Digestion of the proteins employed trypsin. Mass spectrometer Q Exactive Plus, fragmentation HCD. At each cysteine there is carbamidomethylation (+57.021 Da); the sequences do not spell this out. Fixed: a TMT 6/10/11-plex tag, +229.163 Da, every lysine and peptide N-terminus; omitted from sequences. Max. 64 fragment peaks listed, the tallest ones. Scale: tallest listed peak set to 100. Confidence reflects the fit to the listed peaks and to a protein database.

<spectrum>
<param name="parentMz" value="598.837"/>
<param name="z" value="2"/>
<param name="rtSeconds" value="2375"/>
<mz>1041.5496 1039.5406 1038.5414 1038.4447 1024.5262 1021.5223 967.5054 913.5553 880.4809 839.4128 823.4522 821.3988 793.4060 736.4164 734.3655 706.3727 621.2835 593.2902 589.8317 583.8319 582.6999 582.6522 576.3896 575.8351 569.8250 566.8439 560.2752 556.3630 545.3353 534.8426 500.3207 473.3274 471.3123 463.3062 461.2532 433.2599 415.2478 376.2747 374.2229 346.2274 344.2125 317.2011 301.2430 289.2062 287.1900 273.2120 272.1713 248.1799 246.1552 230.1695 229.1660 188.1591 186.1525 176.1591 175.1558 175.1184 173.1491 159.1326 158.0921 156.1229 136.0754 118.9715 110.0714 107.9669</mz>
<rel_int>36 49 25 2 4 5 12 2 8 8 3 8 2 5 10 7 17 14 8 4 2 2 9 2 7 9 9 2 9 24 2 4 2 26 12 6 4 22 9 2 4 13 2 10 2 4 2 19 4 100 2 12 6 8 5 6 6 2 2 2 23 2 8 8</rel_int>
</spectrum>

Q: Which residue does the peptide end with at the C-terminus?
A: K = lysine.

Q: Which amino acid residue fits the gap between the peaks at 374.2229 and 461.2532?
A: Delta = 87.0303; match: serine (S) (residue mass 87.0320).

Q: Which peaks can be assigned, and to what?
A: 230.1695 = cleaved tag | 463.3062 = y2 | 376.2747 = y1 | 621.2835 = b4 | 593.2902 = a4 | 317.2011 = b1 | 461.2532 = b3 | 734.3655 = b5 | 289.2062 = a1 | 374.2229 = b2 | 576.3896 = y3 | 589.8317 = precursor-H2O²⁺ | 821.3988 = b6 | 880.4809 = y6 | 706.3727 = a5 | 433.2599 = a3 | 736.4164 = y4 | 823.4522 = y5 | 793.4060 = a6 | 346.2274 = a2

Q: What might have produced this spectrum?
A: SGSCLSK
Certainty: 99%

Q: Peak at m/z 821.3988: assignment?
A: Identity of m/z 821.3988: b6 - the first 6 residues (SGSCLS), charge 1+.